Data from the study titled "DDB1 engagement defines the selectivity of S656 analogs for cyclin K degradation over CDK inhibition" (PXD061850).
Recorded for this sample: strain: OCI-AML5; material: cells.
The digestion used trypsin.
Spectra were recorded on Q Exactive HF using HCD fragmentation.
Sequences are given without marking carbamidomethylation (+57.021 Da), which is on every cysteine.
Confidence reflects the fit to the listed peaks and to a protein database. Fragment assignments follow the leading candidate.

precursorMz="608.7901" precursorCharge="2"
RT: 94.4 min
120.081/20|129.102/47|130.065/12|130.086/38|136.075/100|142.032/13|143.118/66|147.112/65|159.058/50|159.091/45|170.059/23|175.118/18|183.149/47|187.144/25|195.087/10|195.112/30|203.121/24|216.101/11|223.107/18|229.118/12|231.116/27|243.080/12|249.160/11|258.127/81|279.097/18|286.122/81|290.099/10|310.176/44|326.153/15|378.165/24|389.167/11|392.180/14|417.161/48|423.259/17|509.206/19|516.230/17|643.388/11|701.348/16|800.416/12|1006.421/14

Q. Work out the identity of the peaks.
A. 147.112 = y1+, 310.176 = y2+, 423.259 = y3+, 701.348 = y5+, 800.416 = y6+, 286.122 = b2+, 417.161 = b3+, 516.230 = b4+, 129.102 = y1-H2O+, 130.086 = y1-NH3+, 258.127 = a2+, 389.167 = a3+, 203.121 = MV-CO internal, 229.118 = DL internal, 231.116 = MV internal, 279.097 = YD internal, 378.165 = VYD internal, 392.180 = YDL internal, 509.206 = MVYD internal, 136.075 = imm Y

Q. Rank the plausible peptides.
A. (+26)-VCMVYDLYK (fairly confident)

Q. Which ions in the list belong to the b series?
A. b2, b3 and b4.

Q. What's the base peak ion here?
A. The peak at m/z 136.075 is assigned to imm Y, which represents the immonium ion of tyrosine.